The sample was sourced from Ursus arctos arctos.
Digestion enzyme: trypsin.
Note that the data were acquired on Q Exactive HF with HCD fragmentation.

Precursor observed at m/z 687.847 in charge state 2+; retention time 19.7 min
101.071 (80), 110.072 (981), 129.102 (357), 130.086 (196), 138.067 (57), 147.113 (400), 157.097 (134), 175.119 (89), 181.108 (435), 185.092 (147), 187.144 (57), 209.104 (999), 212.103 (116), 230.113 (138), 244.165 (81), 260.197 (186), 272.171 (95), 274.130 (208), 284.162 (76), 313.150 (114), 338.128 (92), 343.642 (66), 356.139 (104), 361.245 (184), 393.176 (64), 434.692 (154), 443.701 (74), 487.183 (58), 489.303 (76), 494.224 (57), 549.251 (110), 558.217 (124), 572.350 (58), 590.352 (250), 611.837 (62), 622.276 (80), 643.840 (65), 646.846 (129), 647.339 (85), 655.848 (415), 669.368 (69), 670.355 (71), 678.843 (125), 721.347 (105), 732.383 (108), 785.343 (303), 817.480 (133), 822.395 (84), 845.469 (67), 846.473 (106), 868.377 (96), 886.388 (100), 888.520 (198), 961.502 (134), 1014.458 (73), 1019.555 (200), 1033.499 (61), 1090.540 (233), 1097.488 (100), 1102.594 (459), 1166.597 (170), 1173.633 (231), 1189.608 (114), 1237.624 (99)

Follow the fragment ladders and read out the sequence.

A precursor at m/z 687.847 with charge 2+ means a neutral mass of 1373.679 Da.

The y-ion series, read from the C-terminus, with a start of 19.018 (water plus a proton):
y1 147.113: +128.095 = K
y2 260.197: +113.084 = L/I
y3 361.245: +101.048 = T
y4 489.303: +128.058 = Q
y5 590.352: +101.049 = T
y7 817.480: +227.128 = a mass that would fit A + R, or L/I + N, or Q + V
y8 888.520: +71.040 = A
y9 1019.555: +131.035 = M
y10 1166.597: +147.042 = M(+15.99)
y11 1237.624: +71.027 = A
End of the y ladder to MH+: 137.06 = H

Here is the b series, read from the N-terminus and starting from a proton (1.007):
b2 209.104: +208.097 = a mass that would fit A + H
b3 356.139: +147.035 = M(+15.99)
b4 487.183: +131.044 = M
b5 558.217: +71.034 = A
b7 785.343: +227.126 = a mass that would fit A + R, or L/I + N, or Q + V
b8 886.388: +101.045 = T
b9 1014.458: +128.070 = Q
The whole peptide (MH+ - H2O) lies 342.22 above the last b ion, matching a gap, not read here

Putting the steps together: HAM[Oxidation]MA[227.126 Da]TQTLK. This is not a full sequence. I and L are not distinguished.

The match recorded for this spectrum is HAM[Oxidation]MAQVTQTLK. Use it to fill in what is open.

The gap of 227.126 is QV, calculated 227.127.
Whole peptide: calculated 1373.680 Da, measured 1373.679.

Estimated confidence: firm
Identified fragments:
101.071,immonium Q
110.072,immonium H
129.102,y1-H2O
130.086,y1-NH3
147.113,y1
181.108,a2
209.104,b2
212.103,int(TQ-H2O)
230.113,int(TQ)
260.197,y2
338.128,b3-H2O
343.642,b6²⁺
356.139,b3
361.245,y3
393.176,b7²⁺
434.692,b8-H2O²⁺
443.701,b8²⁺
487.183,b4
489.303,y4
549.251,b10-H2O²⁺
558.217,b5
590.352,y5
622.276,b6-CH4SO
655.848,precursor-CH4SO²⁺
678.843,precursor-H2O²⁺
721.347,b7-CH4SO
785.343,b7
817.480,y7
822.395,b8-CH4SO
868.377,b8-H2O
886.388,b8
888.520,y8
1014.458,b9
1019.555,y9
1097.488,b10-H2O
1102.594,y10-CH4SO
1166.597,y10
1173.633,y11-CH4SO
1237.624,y11